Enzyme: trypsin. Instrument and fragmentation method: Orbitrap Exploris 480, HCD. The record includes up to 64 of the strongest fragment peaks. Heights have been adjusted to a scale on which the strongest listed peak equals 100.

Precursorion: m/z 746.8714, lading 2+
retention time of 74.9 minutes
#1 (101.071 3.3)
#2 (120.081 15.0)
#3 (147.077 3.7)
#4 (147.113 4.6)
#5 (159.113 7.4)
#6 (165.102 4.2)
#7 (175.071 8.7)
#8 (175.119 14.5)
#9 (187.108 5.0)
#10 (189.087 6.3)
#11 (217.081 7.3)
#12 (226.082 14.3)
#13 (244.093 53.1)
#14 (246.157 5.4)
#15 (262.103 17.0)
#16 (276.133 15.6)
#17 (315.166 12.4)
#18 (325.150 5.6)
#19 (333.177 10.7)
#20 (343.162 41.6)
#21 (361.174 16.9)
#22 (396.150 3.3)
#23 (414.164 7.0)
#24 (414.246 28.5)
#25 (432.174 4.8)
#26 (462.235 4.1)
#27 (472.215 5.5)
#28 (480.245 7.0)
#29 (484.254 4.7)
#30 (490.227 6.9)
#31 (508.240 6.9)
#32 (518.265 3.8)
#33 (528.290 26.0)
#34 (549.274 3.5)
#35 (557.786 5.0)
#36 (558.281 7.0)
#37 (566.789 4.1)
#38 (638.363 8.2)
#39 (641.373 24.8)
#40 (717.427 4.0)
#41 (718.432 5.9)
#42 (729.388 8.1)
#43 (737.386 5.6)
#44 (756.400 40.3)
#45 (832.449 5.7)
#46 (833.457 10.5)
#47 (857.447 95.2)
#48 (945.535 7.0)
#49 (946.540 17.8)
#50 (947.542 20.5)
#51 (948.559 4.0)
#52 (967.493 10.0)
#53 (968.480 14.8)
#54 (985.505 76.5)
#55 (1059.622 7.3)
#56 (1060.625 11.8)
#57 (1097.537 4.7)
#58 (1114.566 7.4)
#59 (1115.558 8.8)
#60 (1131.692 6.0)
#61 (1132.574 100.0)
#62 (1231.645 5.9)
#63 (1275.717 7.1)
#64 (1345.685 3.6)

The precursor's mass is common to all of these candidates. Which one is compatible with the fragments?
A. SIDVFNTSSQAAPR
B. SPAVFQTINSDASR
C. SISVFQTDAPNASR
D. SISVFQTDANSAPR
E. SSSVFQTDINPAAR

The answer is E. Matching b and y ions: 2 for A, 1 for B, 1 for C, 1 for D and 15 for E.

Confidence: almost certain, 99%
Interpreted peaks:
- 1132.574: y10
- 857.447: y8
- 985.505: y9
- 244.093: b3-H2O
- 343.162: b4-H2O
- 756.400: y7
- 414.246: y4
- 528.290: y5
- 641.373: y6
- 262.103: b3
- 361.174: b4
- 276.133: internal FQ
- 120.081: imm F
- 968.480: y9-NH3
- 175.119: y1
- 333.177: a4
- 967.493: y9-H2O
- 175.071: b2
- 1114.566: y10-H2O
- 159.113: internal SV-CO
- 480.245: a5
- 558.281: y10-NH3²⁺
- 490.227: b5-H2O
- 508.240: b5
- 1231.645: y11
- 246.157: y2
- 187.108: internal SV
- 557.786: y10-H2O²⁺
- 484.254: y9-H2O²⁺
- 566.789: y10²⁺
- 462.235: internal SVFQ
- 147.077: a2
- 101.071: imm Q
Likely interfering peptide: SEGSAILDAIRTEK, charge 2, m/z 745.40; its peaks: y1 147.113, b2 217.081, b5 432.174, y6 717.427, y7 832.449, y8 945.535